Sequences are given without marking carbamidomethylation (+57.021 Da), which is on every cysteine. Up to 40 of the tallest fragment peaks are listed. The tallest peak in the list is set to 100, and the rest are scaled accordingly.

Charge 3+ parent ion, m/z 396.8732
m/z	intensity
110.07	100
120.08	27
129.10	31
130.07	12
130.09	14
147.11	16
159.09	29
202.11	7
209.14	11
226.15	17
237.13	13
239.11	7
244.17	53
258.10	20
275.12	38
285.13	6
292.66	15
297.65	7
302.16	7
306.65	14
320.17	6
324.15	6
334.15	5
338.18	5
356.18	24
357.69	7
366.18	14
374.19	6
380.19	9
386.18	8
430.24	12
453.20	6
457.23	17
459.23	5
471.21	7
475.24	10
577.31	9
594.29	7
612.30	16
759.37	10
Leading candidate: HHVTHFWPK (0.99)
Theoretical neutral mass: 1187.5988 Da
Bond coverage: 7 of 8
Precursor neutral mass: 1187.598 Da
Assignments:
- 110.07: immonium H
- 244.17: y2
- 275.12: b2
- 129.10: y1-18
- 159.09: immonium W
- 120.08: immonium F
- 356.18: b3-18
- 457.23: b4-18
- 226.15: y2-18
- 612.30: b5
- 147.11: y1
- 130.09: y1-17
- 306.65: b5^2
- 237.13: internal HV
- 430.24: y3
- 209.14: internal HV-28
- 759.37: b6
- 475.24: b4
- 380.19: b6^2
- 577.31: y4
- 386.18: internal THF
- 357.69: y5^2
- 594.29: b5-18
- 239.11: internal TH
- 471.21: internal HFW
- 297.65: b5-18^2
- 285.13: internal HF
- 374.19: b3
- 320.17: internal HVT-18
- 334.15: internal FW
- 338.18: internal HVT

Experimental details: Source species: Homo sapiens. Cleaved with trypsin. Fragment ions were generated by HCD.